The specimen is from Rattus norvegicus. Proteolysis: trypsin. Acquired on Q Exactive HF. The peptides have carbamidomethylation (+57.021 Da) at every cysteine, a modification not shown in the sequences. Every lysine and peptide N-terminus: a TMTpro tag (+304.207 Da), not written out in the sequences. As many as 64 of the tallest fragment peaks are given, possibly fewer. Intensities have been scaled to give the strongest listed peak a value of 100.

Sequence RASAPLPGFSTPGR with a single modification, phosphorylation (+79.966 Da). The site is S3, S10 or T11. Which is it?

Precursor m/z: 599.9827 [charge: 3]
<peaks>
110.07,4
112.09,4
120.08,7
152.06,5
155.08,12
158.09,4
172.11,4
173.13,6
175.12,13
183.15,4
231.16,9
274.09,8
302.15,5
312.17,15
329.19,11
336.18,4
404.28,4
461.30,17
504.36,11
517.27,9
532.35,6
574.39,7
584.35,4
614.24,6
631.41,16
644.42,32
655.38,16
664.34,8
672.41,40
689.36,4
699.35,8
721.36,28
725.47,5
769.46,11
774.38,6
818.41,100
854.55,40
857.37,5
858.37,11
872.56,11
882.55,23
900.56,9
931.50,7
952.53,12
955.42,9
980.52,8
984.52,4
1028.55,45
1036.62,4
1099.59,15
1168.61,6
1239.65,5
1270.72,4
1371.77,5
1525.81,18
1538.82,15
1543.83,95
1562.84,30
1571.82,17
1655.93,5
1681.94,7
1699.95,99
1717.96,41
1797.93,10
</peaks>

S3 fits y7 at 721.36, y8 at 818.41 and y10 at 1028.55; the alternative, S10, fails to. Modification at S3 explains y7 at 721.36, y8 at 818.41 and y10 at 1028.55; modification at T11 does not. Modification site S3, peptide RAS[Phospho]APLPGFSTPGR.

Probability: 99%
What each peak is: y1 at 175.12; y3 at 329.19; y5 at 517.27; y6 at 664.34; y7 at 721.36; y8 at 818.41; y9 at 931.50; y10 at 1028.55; y11 at 1099.59; b1++ at 231.16; b2 at 532.35; b3 at 699.35; b6 at 980.52; y1-NH3 at 158.09; y3-NH3 at 312.17; y12-H3PO4 at 1168.61; y13-H3PO4 at 1239.65; b4-H3PO4 at 672.41; b5-H3PO4 at 769.46; b6-H3PO4 at 882.55; b8-H3PO4 at 1036.62; b10-H3PO4 at 1270.72; b11-H3PO4 at 1371.77; a2 at 504.36; a6 at 952.53; precursor at 1797.93; internal PGF at 302.15; imm R-NH3 at 112.09; imm F at 120.08